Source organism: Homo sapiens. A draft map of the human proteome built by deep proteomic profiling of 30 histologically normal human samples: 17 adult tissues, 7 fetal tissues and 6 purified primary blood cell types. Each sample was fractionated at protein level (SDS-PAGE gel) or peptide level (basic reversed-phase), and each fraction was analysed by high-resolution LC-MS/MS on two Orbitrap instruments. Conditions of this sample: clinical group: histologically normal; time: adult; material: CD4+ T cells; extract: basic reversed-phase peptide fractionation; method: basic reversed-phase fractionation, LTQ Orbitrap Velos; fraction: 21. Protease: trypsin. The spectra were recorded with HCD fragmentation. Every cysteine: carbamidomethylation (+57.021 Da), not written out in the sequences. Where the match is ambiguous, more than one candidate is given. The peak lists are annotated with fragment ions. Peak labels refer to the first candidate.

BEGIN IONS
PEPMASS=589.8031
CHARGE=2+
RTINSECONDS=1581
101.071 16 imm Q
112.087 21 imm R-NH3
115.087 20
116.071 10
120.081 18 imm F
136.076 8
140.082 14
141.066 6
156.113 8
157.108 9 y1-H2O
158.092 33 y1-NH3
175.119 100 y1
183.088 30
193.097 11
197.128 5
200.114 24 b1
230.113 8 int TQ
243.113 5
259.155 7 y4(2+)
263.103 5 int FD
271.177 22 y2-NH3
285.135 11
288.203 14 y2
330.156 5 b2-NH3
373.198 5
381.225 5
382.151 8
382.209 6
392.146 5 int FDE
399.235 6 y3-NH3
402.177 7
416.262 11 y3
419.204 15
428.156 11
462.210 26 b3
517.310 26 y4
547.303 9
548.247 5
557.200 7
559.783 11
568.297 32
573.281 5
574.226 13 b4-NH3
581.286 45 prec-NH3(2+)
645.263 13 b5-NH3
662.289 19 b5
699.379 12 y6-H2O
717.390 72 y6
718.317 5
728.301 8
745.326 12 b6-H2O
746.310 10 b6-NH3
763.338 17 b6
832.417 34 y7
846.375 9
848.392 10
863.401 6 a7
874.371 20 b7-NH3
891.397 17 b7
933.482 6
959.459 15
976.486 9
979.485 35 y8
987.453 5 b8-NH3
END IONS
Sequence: [Carbamyl]-RFDEATQLR (0.90)
Modified residues: carbamylation on the N-terminus
Calculated monoisotopic mass: 1177.5840 Da
Mass error: +6.5 ppm
Bonds covered: 7 of 8
From protein: ATP-dependent 6-phosphofructokinase, liver type (PFKL, P17858)
Species: Homo sapiens
Residues the ladder does not order: E4-A5